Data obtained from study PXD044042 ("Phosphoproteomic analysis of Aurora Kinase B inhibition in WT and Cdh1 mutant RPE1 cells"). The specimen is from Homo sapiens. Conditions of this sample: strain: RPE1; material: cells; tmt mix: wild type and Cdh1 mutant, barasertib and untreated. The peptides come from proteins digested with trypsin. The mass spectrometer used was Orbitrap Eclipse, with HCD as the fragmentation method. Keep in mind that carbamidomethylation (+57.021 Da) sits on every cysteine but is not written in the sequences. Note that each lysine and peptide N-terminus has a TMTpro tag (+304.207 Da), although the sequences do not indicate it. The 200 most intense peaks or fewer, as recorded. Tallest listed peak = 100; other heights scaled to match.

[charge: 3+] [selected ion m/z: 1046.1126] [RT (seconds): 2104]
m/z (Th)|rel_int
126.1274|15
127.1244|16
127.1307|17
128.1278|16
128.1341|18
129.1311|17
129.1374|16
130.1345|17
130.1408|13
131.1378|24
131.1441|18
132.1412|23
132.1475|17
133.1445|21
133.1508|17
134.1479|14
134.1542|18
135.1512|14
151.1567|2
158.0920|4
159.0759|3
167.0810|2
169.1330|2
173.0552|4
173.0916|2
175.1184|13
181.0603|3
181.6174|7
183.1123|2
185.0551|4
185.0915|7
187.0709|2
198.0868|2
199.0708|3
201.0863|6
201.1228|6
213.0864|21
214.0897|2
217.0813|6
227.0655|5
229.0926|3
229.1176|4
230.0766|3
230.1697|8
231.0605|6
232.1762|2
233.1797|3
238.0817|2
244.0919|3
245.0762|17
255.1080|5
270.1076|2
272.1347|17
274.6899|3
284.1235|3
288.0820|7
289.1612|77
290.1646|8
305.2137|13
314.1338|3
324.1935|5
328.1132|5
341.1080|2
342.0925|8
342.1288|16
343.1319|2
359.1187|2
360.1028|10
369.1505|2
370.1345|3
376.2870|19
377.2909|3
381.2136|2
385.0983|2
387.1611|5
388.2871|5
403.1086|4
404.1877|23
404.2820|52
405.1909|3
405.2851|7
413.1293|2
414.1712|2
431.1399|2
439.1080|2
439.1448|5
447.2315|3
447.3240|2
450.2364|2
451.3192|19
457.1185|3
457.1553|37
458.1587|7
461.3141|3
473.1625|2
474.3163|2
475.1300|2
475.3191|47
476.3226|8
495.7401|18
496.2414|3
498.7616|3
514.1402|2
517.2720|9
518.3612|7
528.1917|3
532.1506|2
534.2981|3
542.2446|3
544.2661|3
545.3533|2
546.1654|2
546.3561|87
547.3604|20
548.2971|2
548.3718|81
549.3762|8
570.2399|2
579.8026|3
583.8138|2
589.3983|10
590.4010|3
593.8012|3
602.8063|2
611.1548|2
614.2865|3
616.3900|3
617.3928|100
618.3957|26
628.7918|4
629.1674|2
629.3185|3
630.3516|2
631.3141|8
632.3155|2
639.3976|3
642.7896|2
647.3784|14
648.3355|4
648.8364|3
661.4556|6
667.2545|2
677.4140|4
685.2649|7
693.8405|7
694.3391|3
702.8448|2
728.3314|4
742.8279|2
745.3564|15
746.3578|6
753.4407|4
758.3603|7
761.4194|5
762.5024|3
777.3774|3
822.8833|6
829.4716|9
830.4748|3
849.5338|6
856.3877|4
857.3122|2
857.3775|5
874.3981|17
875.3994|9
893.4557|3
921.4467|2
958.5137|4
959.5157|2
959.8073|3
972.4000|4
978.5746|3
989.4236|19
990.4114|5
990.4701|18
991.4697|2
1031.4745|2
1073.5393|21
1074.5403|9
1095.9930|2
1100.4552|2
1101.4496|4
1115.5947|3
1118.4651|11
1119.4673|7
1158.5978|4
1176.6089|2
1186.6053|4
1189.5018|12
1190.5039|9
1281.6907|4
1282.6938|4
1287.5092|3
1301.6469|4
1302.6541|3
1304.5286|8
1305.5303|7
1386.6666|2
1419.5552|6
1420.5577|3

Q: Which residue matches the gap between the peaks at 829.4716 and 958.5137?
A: They sit 129.0421 apart, and that matches glutamate (E) (residue mass 129.0426).

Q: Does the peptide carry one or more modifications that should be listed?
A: No, none to report.

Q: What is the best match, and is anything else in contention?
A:
* VAAAPDEDLDGDDEDDAEDENNIDNR 99%

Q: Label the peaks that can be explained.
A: 617.39 b4, 546.36 b3, 289.16 y2, 404.28 b1, 475.32 b2, 457.16 internal-PDED, 618.40 b4 13C, 131.14 tag reporter, 132.14 tag reporter, 404.19 y3, 1073.54 b8, 213.09 internal-PD, 133.14 tag reporter, 547.36 b3 13C, 989.42 y8, 376.29 a1, 131.14 tag reporter, 134.15 tag reporter, 128.13 tag reporter, 130.13 tag reporter, 133.15 tag reporter, 132.15 tag reporter, 127.13 tag reporter, 272.13 y2-NH3, 874.40 y7, 129.13 tag reporter, 245.08 internal-DE, 127.12 tag reporter, 128.13 tag reporter, 129.14 tag reporter, 342.13 internal-PDE, 745.36 y6, 126.13 tag reporter, 134.15 tag reporter, 135.15 tag reporter, 175.12 y1, 130.14 tag reporter, 305.21 whole tag, 1189.50 y10, 1118.47 y9, 589.40 a4, 360.10 internal-DED, 829.47 b6, 1074.54 b8 13C, 1190.50 y10 13C, 875.40 y7 13C, 517.27 y4, 342.09 internal-DED-H2O, 476.32 b2 13C, 631.31 y5, 1304.53 y11, 290.16 y2 13C, 185.09 internal-PD-CO, 1119.47 y9 13C, 405.29 b1 13C, 1305.53 y11 13C, 458.16 internal-PDED 13C, 518.36 a3, 288.08 internal-DGD, 685.26 internal-PDEDLD, 201.12 internal-DL-CO, 217.08 internal-DE-CO, 746.36 y6 13C, 231.06 internal-DD, 201.09 internal-AE, 1419.56 y12, 857.38 y7-NH3, 227.07 internal-DE-H2O, 387.16 y3-NH3, 958.51 b7, 403.11 internal-DGDD, 856.39 y7-H2O, 1301.65 b10, 173.06 internal-DG, 728.33 y6-NH3, 158.09 y1-NH3, 229.12 internal-DL, 972.40 y8-NH3, 1101.45 y9-NH3, 830.47 b6 13C, 284.12 internal-APD, 1302.65 b10 13C, 1420.56 y12 13C, 159.08 internal-DA-CO, 377.29 a1 13C, 614.29 y5-NH3, 590.40 a4 13C, 405.19 y3 13C, 230.08 internal-DN, 229.09 internal-NN, 244.09 internal-EN, 1287.51 y11-NH3, 1100.46 y9-H2O, 187.07 internal-DA, 359.12 internal-DEN, 570.24 internal-PDEDL, 341.11 internal-DEN-H2O, 632.32 y5 13C, 447.32 a2, 173.09 internal-AE-CO, 343.13 internal-PDE 13C, 431.14 internal-EDDA, 959.52 b7 13C, 214.09 internal-PD 13C, 473.16 internal-DENN, 475.13 internal-DDED